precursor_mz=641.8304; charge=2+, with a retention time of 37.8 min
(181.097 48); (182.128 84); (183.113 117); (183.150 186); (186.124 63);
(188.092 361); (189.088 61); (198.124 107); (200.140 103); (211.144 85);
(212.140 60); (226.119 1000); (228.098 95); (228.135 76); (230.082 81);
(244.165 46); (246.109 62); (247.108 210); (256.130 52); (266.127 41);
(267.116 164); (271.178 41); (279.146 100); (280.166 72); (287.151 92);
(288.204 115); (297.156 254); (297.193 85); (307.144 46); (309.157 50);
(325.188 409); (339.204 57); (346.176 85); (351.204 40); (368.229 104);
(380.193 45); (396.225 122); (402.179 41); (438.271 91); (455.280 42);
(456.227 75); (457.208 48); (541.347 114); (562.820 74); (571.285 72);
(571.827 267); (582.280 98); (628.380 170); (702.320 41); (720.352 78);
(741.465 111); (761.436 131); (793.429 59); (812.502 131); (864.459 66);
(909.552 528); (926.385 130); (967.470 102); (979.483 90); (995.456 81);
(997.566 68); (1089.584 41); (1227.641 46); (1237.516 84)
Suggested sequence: FRDAFTQELR
Chance of being right: 90%
Calculated monoisotopic mass: 1281.6466 Da
Mass error: -0.3 ppm
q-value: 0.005
Protein match: Protein NCBP2AS2 (NCBP2AS2, Q69YL0)
Organism: Homo sapiens
Observed mass: 1281.646 Da
Labelled peaks: y2 at 288.204, a8 at 967.470, b2-NH3 at 287.151, y8 at 979.483, b8 at 995.456, b6-H2O at 720.352, y7 at 864.459, y6 at 793.429, y2-NH3 at 271.178, b3-NH3 at 402.179

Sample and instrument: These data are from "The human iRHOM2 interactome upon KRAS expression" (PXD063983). Derived from Homo sapiens. Conditions of this sample: material: cells (anti-HA immunoprecipitate); genotype: empty vector; treatment: GFP control; medium: DMEM high glucose with 10% FBS; extract: anti-HA pull-down, on-bead tryptic digest. Protease: trypsin. Instrument = Q Exactive; fragmentation = HCD.